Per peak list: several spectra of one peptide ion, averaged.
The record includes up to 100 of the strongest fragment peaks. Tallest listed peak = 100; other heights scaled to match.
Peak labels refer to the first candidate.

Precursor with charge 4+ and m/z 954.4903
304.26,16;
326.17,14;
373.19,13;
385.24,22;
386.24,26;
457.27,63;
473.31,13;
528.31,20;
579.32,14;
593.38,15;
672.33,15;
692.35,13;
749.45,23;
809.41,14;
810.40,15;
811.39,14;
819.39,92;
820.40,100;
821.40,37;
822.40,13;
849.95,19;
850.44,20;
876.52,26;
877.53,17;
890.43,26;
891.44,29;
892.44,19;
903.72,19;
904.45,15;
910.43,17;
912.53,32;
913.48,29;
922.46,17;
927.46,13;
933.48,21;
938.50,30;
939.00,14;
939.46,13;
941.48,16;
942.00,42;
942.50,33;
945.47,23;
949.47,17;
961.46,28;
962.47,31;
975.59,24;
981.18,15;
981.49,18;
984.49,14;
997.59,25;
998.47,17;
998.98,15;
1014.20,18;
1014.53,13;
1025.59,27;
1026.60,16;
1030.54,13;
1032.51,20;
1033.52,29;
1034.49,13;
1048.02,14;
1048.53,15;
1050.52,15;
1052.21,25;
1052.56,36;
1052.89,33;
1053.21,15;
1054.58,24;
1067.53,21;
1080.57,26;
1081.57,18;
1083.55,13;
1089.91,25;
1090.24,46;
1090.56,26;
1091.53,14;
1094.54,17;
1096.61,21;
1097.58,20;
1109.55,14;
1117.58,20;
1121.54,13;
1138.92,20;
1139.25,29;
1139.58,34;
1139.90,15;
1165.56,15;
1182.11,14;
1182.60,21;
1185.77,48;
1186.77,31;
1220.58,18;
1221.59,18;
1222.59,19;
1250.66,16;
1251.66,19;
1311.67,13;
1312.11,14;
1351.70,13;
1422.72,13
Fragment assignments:
819.39: y7
876.52: y8 +G
975.59: y9 +V
1185.77: y11 +PL
1117.58: y20++
1052.56: y28+++
1090.24: y29+++ +L
877.53: y8 13C
1186.77: y11 13C
Peptide: M(ox)GPVM(ox)LDVEGYELDAEEREILAHPLVGGLILFTR
Conf.: 85%
Elemental formula: C170H272N42O53S2 | Calculated monoisotopic mass: 3813.9321 Da | Intensity explained: 15% | Bond coverage: 7 of 33 | From protein: Beta-hexosaminidase (nagZ, P75949) | Organism: Escherichia coli

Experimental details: Organism of origin: Escherichia coli. Fragmentation mode: HCD. MS2 resolution: low (0.5 m/z tolerance).